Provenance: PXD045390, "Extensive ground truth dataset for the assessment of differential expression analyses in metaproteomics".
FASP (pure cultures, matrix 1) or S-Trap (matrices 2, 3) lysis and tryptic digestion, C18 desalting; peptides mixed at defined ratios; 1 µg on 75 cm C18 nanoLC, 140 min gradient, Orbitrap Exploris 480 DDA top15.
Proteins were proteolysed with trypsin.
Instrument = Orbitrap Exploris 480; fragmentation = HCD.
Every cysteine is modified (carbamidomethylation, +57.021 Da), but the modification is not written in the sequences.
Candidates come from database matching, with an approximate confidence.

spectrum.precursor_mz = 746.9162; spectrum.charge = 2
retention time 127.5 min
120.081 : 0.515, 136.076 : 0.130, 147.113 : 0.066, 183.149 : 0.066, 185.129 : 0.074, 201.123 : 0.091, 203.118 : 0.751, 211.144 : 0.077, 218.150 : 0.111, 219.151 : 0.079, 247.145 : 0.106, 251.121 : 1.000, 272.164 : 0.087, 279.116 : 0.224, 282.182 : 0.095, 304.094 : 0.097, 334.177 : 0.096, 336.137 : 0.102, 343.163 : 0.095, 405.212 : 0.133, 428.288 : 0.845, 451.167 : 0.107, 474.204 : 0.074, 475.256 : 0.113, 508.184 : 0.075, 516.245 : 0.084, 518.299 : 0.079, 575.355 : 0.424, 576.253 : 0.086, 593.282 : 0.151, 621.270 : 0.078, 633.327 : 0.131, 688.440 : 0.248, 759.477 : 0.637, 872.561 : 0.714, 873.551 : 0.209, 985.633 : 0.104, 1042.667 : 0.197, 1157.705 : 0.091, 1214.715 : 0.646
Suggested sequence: FMGDGLLAIFPLAK
Match probability: 99%
Could also be: none
Modifications: none; Chemical formula: C72H113N15O17S; Monoisotopic mass: 1491.8160 Da; Precursor mass error: +1.3 ppm; Bond coverage: 11 of 13; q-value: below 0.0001; Residues whose order the peaks leave open: F1-M2, P11-L12
Annotated peaks: {"immonium F": 120.081, "y1": 147.113, "int PL-CO": 183.149, "int LA": 185.129, "y2-NH3": 201.123, "int PL": 211.144, "y2": 218.150, "a2": 251.121, "b2": 279.116, "int PLA": 282.182, "int MGD": 304.094, "b3": 336.137, "int GDGL": 343.163, "y4": 428.288, "b4": 451.167, "b5": 508.184, "y5": 575.355, "b6": 621.270, "y6": 688.440, "y7": 759.477, "y8": 872.561, "y10": 1042.667, "y11": 1157.705, "y12": 1214.715}